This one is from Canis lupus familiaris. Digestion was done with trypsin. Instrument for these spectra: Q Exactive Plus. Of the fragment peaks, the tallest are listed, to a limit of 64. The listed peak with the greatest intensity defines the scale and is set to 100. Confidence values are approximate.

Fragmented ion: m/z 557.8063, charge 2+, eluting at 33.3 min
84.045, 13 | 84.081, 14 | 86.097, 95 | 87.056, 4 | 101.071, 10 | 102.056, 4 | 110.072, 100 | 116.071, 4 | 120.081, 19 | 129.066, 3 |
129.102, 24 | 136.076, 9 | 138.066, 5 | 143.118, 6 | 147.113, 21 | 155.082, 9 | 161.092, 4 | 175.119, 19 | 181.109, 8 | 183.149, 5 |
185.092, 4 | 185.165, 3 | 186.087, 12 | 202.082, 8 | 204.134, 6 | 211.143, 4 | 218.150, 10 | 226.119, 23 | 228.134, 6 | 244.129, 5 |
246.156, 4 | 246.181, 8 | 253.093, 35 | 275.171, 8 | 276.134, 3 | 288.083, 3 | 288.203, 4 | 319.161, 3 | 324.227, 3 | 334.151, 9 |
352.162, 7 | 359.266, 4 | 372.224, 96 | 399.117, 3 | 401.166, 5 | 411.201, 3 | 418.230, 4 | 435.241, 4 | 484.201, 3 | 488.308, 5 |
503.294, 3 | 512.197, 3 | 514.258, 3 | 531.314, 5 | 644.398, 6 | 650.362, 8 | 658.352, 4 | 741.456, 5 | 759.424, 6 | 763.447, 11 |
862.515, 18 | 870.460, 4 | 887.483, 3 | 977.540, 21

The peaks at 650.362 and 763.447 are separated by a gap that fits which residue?
A residue mass of 113.084, that of leucine or isoleucine (L/I), matches the observed gap of 113.085.

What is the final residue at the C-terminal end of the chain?
Arginine, i.e. R.

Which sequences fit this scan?
HDVLFQVTR
Probability: 99%

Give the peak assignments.
- 110.07: imm. H
- 86.10: imm. L/I
- 253.09: b_2
- 977.54: y_8
- 175.12: y_1
- 120.08: imm. F
- 862.52: y_7
- 84.05: imm. Q-NH3
- 763.45: y_6
- 101.07: imm. Q
- 334.15: b_3-H2O
- 650.36: y_5
- 352.16: b_3
- 228.13: int QV
- 276.13: int FQ
- 503.29: y_4

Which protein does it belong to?
Laminin G domain-containing protein (A0A8C0Z470), residues 1719 to 1727; the same sequence is also encoded elsewhere (other genes: 2).